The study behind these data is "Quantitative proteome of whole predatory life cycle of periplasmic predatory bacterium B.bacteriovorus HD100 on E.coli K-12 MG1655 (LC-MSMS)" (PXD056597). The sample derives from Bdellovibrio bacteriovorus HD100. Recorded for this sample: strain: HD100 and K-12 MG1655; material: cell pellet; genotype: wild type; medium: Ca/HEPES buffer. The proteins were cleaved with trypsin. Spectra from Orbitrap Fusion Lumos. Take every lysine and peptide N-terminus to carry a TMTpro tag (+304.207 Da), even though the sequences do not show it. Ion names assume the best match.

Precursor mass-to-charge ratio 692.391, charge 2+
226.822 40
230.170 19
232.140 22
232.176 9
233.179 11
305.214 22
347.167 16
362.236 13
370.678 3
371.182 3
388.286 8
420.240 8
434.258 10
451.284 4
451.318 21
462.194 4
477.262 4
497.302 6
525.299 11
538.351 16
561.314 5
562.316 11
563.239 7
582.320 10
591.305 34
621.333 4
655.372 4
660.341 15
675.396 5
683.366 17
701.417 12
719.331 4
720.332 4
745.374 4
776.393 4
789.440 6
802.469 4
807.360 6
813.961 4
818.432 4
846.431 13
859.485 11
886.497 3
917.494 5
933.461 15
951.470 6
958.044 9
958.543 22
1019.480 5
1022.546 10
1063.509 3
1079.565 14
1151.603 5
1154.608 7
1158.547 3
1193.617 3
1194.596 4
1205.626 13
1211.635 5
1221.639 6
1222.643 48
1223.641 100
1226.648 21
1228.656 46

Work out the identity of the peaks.
451.318 is y1 +K | 538.351 is y2 +S | 701.417 is y3 +Y | 802.469 is y4 +T | 859.485 is y5 +G | 1022.546 is y6 +Y | 362.236 is b1 +G | 525.299 is b2 +Y | 582.320 is b3 +G | 683.366 is b4 +T | 846.431 is b5 +Y | 933.461 is b6 +S | 497.302 is a2 | 655.372 is a4 | 818.432 is a5 | 305.214 is tag ion

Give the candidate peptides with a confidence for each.
1) GYGTYSK (99%)

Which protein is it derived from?
Uncharacterized protein (Bd3850, Q6MGS2), residues 369 to 375.

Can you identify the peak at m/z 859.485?
m/z 859.485 is due to y5, that is, the last 5 residues (GTYSK), charge 1+.

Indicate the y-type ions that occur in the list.
y1, y2, y3, y4, y5 and y6.

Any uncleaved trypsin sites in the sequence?
Missed sites: 0.